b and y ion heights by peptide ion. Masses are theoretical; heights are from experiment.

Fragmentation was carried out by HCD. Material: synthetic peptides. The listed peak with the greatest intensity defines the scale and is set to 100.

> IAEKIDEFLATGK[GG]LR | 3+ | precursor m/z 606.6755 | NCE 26
[175.119, 5] [y1] [185.128, 10] [b2]
[265.674, 2] [y3++] [288.203, 7] [y2]
[294.185, 3] [y4++] [314.171, 3] [b3]
[344.709, 24] [y5++] [380.227, 23] [y6++]
[400.213, 2] [b7++] [436.769, 8] [y7++]
[442.266, 2] [b4] [473.748, 19] [b8++]
[510.303, 3] [y8++] [555.350, 2] [b5]
[565.808, 13] [b10++] [587.362, 63] [y4]
[616.332, 7] [b11++] [670.377, 4] [b6]
[688.410, 100] [y5] [752.928, 4] [y12++]
[759.447, 100] [y6] [799.420, 25] [b7]
[817.449, 11] [y13++] [852.968, 17] [y14++]
[872.531, 12] [y7] [946.488, 100] [b8]
[1059.572, 24] [b9] [1130.609, 15] [b10]

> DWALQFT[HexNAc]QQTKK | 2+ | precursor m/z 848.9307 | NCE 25
[147.113, 6] [y1] [275.208, 6] [y2]
[302.114, 40] [b2] [373.151, 100] [b3]
[376.255, 8] [y3] [486.235, 39] [b4]
[504.314, 6] [y4] [606.317, 5] [y8++]
[614.293, 12] [b5] [632.373, 15] [y5]
[662.859, 10] [y9++] [698.378, 13] [y10++]
[761.362, 14] [b6] [791.417, 10] [y11++]
[936.500, 11] [y6] [1083.568, 27] [y7]
[1211.627, 28] [y8] [1324.711, 5] [y9]
[1395.748, 11] [y10]

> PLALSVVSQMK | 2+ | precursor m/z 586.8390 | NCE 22
[147.113, 5] [y1] [211.144, 56] [b2]
[278.153, 6] [y2] [282.181, 47] [b3]
[395.265, 39] [b4] [406.212, 6] [y3]
[482.297, 13] [b5] [493.244, 25] [y4]
[538.313, 2] [y10++] [581.366, 12] [b6]
[592.312, 33] [y5] [680.434, 12] [b7]
[691.381, 22] [y6] [767.466, 4] [b8]
[778.413, 74] [y7] [891.497, 35] [y8]
[895.525, 4] [b9] [962.534, 100] [y9]
[1026.565, 4] [b10] [1075.618, 11] [y10]